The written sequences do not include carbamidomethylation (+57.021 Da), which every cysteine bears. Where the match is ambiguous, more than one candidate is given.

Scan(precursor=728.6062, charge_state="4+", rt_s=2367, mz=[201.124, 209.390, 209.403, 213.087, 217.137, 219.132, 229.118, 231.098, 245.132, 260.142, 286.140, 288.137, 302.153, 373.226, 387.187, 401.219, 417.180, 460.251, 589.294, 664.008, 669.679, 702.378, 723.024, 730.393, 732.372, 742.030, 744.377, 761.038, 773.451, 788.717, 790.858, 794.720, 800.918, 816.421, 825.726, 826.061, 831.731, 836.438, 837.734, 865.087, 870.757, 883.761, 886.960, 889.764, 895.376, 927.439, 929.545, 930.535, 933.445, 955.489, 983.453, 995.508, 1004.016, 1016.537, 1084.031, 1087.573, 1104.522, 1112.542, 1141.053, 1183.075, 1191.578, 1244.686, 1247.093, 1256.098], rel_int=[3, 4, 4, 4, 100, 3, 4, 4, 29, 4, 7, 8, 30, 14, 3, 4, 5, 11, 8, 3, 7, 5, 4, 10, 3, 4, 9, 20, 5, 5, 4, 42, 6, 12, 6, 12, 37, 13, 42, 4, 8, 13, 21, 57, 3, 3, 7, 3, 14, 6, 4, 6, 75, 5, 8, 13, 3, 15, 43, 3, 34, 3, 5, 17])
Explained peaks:
y4	460.251
y5	589.294
y6	702.378
y7	816.421
y9	1016.537
y10	1087.573
y13^2+	744.377
y14^2+	800.918
y15^2+	836.438
y16^2+	886.960
y17^2+	955.489
y18^2+	1004.016
y18^3+	669.679
y19^2+	1084.031
y19^3+	723.024
y20^2+	1112.542
y20^3+	742.030
y21^2+	1141.053
y21^3+	761.038
y22^2+	1191.578
y22^3+	794.720
y23^2+	1256.098
y23^3+	837.734
y24^3+	870.757
y25^3+	889.764
y26^3+	933.445
b2	245.132
b3	302.153
b4	401.219
y18-17^2+	995.508
y23-18^2+	1247.093
a2	217.137
a4	373.226
internal SI	201.124
internal ET-18	213.087
internal VE	229.118
internal ET	231.098
internal GVE	286.140
internal MGV	288.137
internal GVET	387.187
internal MGVE	417.180
Peptide call: IMGVETGGCPHTAIREDASINLEAVDR [99%]
Formula: C120H199N37O43S2; Calculated mass: 2910.3964 Da; Bond coverage: 20 of 26; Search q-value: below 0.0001; Protein match: Urease accessory protein UreG (ureG, Q0KCP3); Position in protein: 68-94; Taxon: Cupriavidus necator; Residues whose order the peaks leave open: R15-D17, S19-I20, A24-R27

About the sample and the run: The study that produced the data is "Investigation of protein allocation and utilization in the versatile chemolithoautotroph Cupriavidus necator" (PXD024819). Organism: Cupriavidus necator H16. Conditions of this sample: strain: H16 (DSM 428); genome: GCA_000009285.2; material: whole cells; setting: chemostat steady state; medium: minimal medium, ammonium limitation (fructose carbon source); dilution rate: 0.20 per hour. The peptides come from proteins digested with trypsin. Fragmentation was carried out by HCD, with Q Exactive HF as the instrument.